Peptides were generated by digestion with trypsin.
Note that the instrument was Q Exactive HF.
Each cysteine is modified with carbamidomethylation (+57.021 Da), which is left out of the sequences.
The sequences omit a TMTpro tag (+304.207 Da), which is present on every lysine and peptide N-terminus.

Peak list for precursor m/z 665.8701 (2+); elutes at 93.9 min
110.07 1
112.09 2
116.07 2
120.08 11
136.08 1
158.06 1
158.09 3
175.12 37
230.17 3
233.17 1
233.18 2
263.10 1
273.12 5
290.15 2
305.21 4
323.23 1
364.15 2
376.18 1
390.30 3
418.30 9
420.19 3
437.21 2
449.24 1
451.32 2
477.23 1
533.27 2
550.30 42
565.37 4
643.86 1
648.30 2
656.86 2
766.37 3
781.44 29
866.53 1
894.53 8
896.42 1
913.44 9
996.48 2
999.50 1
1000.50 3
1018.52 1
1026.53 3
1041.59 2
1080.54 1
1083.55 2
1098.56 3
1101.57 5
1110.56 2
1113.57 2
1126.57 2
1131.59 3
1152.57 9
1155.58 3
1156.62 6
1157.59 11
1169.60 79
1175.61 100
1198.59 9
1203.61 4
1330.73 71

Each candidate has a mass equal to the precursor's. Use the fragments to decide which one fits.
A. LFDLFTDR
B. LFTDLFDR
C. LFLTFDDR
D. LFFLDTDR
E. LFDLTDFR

Chosen: B (LFTDLFDR). The counts of b and y ions that match are 8 for A, 12 for B, 8 for C, 8 for D and 8 for E.

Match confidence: 0.99
Annotation: R-NH3 immonium = 112.09 | F immonium = 120.08 | y1-NH3 = 158.09 | y1 = 175.12 | y2-NH3 = 273.12 | y2 = 290.15 | intact tag = 305.21 | int FTD = 364.15 | int DLF = 376.18 | a1 = 390.30 | b1 = 418.30 | y3-NH3 = 420.19 | y3 = 437.21 | int FTDL = 477.23 | y4-NH3 = 533.27 | y4 = 550.30 | b2 = 565.37 | y5-NH3 = 648.30 | parent-H2O^2 = 656.86 | y6 = 766.37 | b4 = 781.44 | a5 = 866.53 | b5 = 894.53 | y7-NH3 = 896.42 | y7 = 913.44 | b6 = 1041.59 | b7 = 1156.62 | parent = 1330.73